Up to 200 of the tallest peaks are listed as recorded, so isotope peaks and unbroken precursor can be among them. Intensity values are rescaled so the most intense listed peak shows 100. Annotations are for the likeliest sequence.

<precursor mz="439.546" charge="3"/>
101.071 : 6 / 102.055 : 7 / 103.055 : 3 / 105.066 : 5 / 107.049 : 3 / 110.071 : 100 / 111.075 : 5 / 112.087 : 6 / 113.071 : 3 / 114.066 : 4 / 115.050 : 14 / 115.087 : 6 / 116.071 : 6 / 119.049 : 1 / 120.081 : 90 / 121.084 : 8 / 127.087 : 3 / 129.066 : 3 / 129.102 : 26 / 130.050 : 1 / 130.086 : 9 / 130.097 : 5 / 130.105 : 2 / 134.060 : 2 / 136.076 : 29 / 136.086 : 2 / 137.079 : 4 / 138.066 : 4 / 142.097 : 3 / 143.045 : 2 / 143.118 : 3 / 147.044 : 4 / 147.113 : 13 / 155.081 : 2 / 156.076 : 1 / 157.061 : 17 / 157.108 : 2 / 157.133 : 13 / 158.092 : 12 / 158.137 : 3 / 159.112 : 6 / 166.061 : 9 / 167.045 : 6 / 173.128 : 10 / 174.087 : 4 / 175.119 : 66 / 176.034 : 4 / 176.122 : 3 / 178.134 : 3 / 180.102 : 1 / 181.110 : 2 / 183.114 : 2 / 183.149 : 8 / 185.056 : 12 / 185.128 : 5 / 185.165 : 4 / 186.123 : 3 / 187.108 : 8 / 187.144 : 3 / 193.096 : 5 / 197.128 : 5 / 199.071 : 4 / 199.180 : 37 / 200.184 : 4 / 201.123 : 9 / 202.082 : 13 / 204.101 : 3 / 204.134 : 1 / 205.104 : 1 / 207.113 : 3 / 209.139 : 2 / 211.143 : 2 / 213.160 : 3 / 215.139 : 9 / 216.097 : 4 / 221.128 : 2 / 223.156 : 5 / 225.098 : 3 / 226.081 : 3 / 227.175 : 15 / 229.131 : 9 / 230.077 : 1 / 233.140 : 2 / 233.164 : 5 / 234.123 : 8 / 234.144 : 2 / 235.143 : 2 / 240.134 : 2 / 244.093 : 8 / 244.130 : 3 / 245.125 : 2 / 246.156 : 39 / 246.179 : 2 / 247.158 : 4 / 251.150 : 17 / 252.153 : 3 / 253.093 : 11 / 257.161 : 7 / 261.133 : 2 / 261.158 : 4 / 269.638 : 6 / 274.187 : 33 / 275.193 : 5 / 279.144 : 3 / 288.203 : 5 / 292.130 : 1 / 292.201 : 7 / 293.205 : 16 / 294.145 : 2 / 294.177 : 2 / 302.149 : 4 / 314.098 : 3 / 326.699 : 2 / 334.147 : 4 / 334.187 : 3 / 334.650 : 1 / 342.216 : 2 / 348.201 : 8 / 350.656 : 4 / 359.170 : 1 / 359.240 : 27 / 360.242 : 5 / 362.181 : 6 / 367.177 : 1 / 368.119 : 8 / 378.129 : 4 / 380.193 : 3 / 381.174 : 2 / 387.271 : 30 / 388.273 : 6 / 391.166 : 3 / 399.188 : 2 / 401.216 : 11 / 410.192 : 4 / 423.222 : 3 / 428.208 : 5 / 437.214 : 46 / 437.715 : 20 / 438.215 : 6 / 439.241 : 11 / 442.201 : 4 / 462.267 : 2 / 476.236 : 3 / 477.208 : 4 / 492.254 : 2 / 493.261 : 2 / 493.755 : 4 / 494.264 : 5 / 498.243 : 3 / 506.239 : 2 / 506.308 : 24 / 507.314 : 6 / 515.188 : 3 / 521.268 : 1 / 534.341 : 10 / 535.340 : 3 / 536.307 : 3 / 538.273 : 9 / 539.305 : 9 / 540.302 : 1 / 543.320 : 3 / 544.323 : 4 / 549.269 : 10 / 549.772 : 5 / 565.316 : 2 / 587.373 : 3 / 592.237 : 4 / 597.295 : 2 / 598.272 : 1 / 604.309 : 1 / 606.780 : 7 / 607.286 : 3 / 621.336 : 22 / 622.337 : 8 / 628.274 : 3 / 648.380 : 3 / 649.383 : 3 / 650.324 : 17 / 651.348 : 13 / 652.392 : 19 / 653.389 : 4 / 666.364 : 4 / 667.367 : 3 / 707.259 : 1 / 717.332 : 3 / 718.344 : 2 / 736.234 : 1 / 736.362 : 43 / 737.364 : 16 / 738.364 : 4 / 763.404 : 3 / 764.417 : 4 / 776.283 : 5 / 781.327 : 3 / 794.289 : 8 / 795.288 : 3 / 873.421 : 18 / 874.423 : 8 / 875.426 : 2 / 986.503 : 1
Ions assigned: 175.119 y1 | 246.156 y2 | 359.240 y3 | 506.308 y4 | 621.336 y5 | 736.362 y6 | 873.421 y7 | 437.214 y7++ | 986.503 y8 | 493.755 y8++ | 202.082 b2 | 157.108 y1-H2O | 158.092 y1-NH3 | 229.131 y2-NH3 | 342.216 y3-NH3 | 604.309 y5-NH3 | 428.208 y7-H2O++ | 549.269 y9-H2O++ | 606.780 y10-NH3++ | 185.056 b2-NH3 | 314.098 b3-NH3 | 794.289 b7-NH3 | 174.087 a2 | 157.133 int(LA-CO) | 185.128 int(LA) | 216.097 int(NE-CO) | 223.156 int(LH-CO) | 225.098 int(HD-CO) | 226.081 int(NE-H2O) | 233.164 int(FL-CO) | 244.093 int(NE) | 251.150 int(LH) | 253.093 int(HD) | 261.158 int(FL) | 362.181 int(ELH-H2O) | 368.119 int(HDD) | 378.129 int(DDF) | 380.193 int(ELH) | 515.188 int(HDDF) | 102.055 Imm-E | 110.071 Imm-H | 112.087 Imm-R-NH3 | 120.081 Imm-F | 111.075 Imm-H M+1 | 121.084 Imm-F M+1 | 158.137 int(LA-CO) M+1 | 176.122 y1 M+1 | 247.158 y2 M+1 | 252.153 int(LH) M+1 | 360.242 y3 M+1 | 437.715 y7++ M+1 | 438.215 y7++ M+2 | 507.314 y4 M+1 | 549.772 y9-H2O++ M+1 | 607.286 y10-NH3++ M+1 | 622.337 y5 M+1 | 737.364 y6 M+1 | 738.364 y6 M+2 | 795.288 b7-NH3 M+1 | 874.423 y7 M+1 | 875.426 y7 M+2
First choice: SNELHDDFLAR [firm, 99%]
Modified residues: none
Calculated monoisotopic mass: 1315.6157 Da
Intensity explained: 51%
Cleavages seen: 9 of 10
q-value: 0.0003
Organism: Drosophila melanogaster
Neutral mass: 1315.616 Da
Residues the ladder does not order: S1-N2

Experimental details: Organism(s): Drosophila melanogaster. The proteins had been digested by trypsin. Instrument and fragmentation method: Q Exactive, HCD.